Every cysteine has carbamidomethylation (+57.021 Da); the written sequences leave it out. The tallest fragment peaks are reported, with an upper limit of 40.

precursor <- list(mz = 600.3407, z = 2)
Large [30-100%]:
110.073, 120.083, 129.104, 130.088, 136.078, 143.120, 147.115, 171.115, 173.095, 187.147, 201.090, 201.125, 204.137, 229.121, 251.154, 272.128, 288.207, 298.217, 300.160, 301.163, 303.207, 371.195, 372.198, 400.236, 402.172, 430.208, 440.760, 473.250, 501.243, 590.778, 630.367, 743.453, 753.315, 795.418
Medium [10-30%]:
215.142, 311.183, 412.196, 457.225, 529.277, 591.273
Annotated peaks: {"imm(H)": 110.073, "imm(F)": 120.083, "b2+": 173.095, "y2+": 288.207, "y7++": 440.760, "b4+": 457.225, "y5+": 630.367, "y6+": 743.453}
Matches:
- TAFHIVQDLR, almost certain, 99%
Mods: none | Precursor error: +17.5 ppm | Intensity explained: 20% | Protein match: ABC transporter ATP-binding protein (exp, A0A1D2LNV4) | Organism: Brochothrix thermosphacta

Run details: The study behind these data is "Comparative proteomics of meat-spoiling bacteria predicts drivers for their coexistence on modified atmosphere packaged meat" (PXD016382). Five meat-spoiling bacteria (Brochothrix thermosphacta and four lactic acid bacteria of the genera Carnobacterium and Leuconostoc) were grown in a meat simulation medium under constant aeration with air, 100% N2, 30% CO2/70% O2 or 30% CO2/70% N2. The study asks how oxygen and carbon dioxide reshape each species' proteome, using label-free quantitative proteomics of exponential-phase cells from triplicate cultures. Recorded for this sample: material: bacterial cells; medium: meat simulation medium; time: exponential growth phase. Protein digestion was performed with trypsin. Acquisition: HCD on Q Exactive HF-X.